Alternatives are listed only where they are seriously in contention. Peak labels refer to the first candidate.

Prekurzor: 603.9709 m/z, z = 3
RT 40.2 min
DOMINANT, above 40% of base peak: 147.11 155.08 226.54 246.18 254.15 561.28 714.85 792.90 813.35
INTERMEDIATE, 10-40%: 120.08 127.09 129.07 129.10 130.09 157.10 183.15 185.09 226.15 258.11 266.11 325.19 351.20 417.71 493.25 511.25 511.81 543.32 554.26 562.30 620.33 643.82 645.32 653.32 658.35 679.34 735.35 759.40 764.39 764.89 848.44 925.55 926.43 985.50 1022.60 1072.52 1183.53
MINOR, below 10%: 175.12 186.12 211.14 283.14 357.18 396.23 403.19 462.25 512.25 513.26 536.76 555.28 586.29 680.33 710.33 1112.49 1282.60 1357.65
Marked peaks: y1+ +K 147.11; y2+ +V 246.18; y4+ +SE 462.25; y6+ +SA 620.33; y7+ +D 735.35; y8+ +I 848.44; y9+ +H 985.50; y9++ 493.25; y10+ +S 1072.52; y10++ 536.76; y11++ +V 586.29; y12++ +D 643.82; y13+ +A 1357.65; y13++ 679.34; y14++ +A 714.85; y15++ +V 764.39; y16++ +G 792.90; y17+++ +P 561.28; b2+ +GA 129.07; b4+ +PG 283.14; y1-H2O+ 129.10; y1-NH3+ 130.09; int PGV 254.15; int AAD 258.11; int APGV 325.19; int VAAD 357.18; int PGVAA 396.23; int PGVAAD 511.25; y15++ iso1 764.89
Best match: GAPGVAADVSHIDSASEVK
Confidence: 99%
PTMs: none | Molecular formula: C76H124N22O29 | Calculated mass: 1808.8905 Da | Mass error: +0.2 ppm | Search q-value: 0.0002 | Stretches of unproven order: G1-A2, S14-A15, S16-E17

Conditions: Taxon: Fomitopsis pinicola. Protein digestion was performed with trypsin. Analysis was carried out on Orbitrap Exploris 480.